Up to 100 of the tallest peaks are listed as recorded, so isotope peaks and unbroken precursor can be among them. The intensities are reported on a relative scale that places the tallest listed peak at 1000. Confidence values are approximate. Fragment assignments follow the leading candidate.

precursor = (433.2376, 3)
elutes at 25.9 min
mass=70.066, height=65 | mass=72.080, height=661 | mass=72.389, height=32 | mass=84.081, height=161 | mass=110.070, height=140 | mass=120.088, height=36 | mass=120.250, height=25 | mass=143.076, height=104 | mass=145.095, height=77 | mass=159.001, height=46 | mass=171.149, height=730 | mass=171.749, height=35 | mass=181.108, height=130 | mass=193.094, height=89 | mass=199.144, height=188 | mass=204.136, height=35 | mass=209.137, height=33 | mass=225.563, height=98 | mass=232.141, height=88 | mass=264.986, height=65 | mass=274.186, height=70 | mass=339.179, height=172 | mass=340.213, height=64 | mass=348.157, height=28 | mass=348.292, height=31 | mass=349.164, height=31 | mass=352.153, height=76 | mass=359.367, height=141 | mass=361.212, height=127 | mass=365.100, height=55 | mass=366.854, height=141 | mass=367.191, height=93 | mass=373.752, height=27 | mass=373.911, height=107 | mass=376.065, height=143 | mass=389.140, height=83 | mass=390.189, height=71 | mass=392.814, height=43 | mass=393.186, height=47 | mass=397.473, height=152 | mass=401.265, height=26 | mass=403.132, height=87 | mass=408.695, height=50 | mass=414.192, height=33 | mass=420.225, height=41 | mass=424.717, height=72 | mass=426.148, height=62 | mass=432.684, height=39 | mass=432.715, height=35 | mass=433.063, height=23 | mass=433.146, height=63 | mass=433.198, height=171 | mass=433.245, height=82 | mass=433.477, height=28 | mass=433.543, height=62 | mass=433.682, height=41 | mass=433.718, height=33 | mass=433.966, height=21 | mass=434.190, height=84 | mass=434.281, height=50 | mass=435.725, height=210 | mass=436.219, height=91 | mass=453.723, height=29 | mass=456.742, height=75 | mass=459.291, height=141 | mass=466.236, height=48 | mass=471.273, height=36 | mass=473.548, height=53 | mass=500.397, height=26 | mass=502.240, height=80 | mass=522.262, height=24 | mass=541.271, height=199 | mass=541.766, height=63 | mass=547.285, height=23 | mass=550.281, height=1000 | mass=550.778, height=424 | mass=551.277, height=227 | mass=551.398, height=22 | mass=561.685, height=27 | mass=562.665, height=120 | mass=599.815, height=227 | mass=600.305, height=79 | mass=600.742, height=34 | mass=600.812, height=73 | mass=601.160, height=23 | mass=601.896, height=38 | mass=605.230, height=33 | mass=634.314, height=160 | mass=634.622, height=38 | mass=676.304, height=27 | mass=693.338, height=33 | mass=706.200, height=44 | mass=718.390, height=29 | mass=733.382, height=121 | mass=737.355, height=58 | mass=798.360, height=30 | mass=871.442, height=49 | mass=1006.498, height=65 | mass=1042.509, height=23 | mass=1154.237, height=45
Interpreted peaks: 274.186 (y_2); 361.212 (y_3); 547.285 (y_5); 634.314 (y_6); 733.382 (y_7); 435.725 (y_8²⁺); 1042.509 (y_10); 550.281 (y_11²⁺); 599.815 (y_12²⁺); 199.144 (b_2); 541.271 (y_11-H2O²⁺); 1006.498 (b_11-H2O); 171.149 (a_2); 72.080 (immonium V); 110.070 (immonium H); 550.778 (y_11²⁺+i); 551.277 (y_11²⁺+2i)
Ranking:
- VVGTAHVSADSVR: 99%
Modifications: none
Formula: C54H92N18O19
Theoretical neutral mass: 1296.6786 Da
Precursor error: +9.5 ppm
Share of listed intensity explained: 47%
Bond coverage: 9 of 12
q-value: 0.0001
Protein: Conjugal transfer protein TraB (traB, I3R512)
Protein positions: 13-25
Order not shown by the fragments: T4-A5, A9-D10, V12-R13

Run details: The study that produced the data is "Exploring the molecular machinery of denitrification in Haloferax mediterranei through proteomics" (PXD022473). Sample origin: Haloferax mediterranei ATCC 33500. The sample: strain: R-4 (ATCC 33500); material: membrane fraction (detergent micelles); genotype: wild type; treatment: anaerobic with 50 mM nitrate (denitrifying); time: 6 days anaerobic incubation; medium: 20% salt water with 0.5% yeast extract; extract: Triton X-100 solubilised membrane proteins; method: reversed-phase peptide LC, positive ESI QTOF, Auto MS/MS. The protease used was trypsin. Ions fragmented via CID.